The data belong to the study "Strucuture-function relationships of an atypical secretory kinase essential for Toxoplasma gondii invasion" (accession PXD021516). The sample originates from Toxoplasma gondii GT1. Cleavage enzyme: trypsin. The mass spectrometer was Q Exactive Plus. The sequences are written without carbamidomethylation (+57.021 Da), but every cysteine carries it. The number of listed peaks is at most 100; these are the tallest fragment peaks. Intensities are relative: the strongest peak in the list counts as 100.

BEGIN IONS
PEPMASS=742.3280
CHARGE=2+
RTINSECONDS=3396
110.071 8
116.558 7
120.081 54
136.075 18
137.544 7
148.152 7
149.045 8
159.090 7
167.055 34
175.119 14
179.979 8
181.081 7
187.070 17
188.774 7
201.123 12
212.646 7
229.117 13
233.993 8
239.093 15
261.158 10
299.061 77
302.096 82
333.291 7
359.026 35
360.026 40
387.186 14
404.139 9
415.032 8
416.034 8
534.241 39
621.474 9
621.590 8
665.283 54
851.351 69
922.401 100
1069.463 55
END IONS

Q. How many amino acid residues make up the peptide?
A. It has 12 residues.

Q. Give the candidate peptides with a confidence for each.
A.
1. GEDLFAWMMNNR: 99%

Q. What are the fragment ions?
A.
175.119,y1
534.241,y4
665.283,y5
851.351,y6
922.401,y7
1069.463,y8
187.070,b2
302.096,b3
201.123,DL-CO internal
229.117,DL internal
261.158,LF internal
120.081,immonium F
159.090,immonium W

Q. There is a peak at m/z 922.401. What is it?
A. Peak at m/z 922.401, assigned y7: the last 7 residues (AWMMNNR), charge 1+.

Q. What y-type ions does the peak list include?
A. y1, y4, y5, y6, y7 and y8.